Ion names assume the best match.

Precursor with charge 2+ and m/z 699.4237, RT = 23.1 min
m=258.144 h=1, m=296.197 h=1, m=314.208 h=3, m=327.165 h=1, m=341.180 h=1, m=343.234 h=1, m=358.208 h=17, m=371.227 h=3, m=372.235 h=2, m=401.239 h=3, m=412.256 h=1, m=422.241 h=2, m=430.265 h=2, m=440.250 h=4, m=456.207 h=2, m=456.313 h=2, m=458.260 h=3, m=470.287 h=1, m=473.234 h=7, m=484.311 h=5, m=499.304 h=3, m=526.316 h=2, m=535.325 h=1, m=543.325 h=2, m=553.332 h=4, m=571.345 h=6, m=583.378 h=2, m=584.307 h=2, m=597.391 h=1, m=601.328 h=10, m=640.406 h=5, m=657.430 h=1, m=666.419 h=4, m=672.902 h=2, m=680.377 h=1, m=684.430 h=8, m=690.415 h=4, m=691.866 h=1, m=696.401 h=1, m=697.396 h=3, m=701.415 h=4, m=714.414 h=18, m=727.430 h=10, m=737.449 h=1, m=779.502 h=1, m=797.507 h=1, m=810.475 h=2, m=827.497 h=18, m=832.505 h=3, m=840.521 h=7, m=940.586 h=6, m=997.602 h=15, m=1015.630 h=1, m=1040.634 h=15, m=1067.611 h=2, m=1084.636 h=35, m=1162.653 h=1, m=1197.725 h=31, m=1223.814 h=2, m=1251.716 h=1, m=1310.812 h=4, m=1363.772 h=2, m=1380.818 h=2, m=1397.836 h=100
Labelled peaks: internal LSG = 258.14 | b3-H2O = 296.20 | b3 = 314.21 | y3-NH3 = 341.18 | y3 = 358.21 | internal LLSG = 371.23 | b4 = 401.24 | a5 = 430.27 | b5-H2O = 440.25 | y4-NH3 = 456.21 | b5 = 458.26 | y4 = 473.23 | y9(2+) = 499.30 | b6-H2O = 553.33 | b6 = 571.35 | y5-NH3 = 584.31 | y5 = 601.33 | b7-H2O = 666.42 | b7 = 684.43 | precursor-H2O(2+) = 690.42 | y6-H2O = 696.40 | y6-NH3 = 697.40 | y6 = 714.41 | b8-H2O = 779.50 | b8 = 797.51 | y7-NH3 = 810.48 | y7 = 827.50 | y8 = 940.59 | y9 = 997.60 | b10 = 1040.63 | y10-NH3 = 1067.61 | y10 = 1084.64 | y11 = 1197.73 | b12 = 1251.72 | y12 = 1310.81 | precursor = 1397.84
First choice: SLLSGLLIKDPNK
Estimated confidence: almost certain, 99%
Mods: none
Calculated mass: 1396.8290 Da
Error: +2.8 ppm
Matched intensity: 84%
Source protein: RAC-gamma serine/threonine-protein kinase (Akt3, Q9WUA6)
Neutral mass: 1396.833 Da

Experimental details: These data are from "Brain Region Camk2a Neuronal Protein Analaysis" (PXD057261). In terms of species, the sample is from Mus musculus. Sample conditions: extract: BONCAT-labelled protein enrichment (DBCO beads). Digestion: trypsin. Instrument used: timsTOF Pro.